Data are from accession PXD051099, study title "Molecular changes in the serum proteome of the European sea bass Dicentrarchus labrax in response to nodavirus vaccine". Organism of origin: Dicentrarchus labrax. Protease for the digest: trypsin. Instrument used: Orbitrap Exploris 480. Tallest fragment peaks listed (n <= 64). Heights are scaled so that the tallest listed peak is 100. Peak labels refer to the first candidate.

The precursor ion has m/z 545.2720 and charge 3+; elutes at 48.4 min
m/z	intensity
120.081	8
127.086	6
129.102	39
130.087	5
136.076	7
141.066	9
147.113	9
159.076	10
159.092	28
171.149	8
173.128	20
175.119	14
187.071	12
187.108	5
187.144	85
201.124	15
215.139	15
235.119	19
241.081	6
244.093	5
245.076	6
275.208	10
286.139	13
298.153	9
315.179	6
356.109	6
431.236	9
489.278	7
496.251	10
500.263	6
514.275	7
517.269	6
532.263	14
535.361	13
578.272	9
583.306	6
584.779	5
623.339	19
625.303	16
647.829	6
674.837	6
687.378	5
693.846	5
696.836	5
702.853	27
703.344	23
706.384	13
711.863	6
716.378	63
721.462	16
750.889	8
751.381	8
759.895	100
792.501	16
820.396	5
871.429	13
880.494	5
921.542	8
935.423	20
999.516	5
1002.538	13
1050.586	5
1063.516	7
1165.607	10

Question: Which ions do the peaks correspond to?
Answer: y1 = 175.119, y4 = 431.236, y5 = 578.272, y7 = 820.396, y8 = 935.423, y9 = 1063.516, y9 2+ = 532.263, y10 2+ = 625.303, y11 2+ = 674.837, b2 = 187.071, b3 = 286.139, y5-CH4SO = 514.275, y8-CH4SO = 871.429, y9-CH4SO = 999.516, y9-CH4SO 2+ = 500.263, a2 = 159.076, imm W = 159.092

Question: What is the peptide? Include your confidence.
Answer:
#1 ADVVWKDEIM[Oxidation]NAAR - almost certain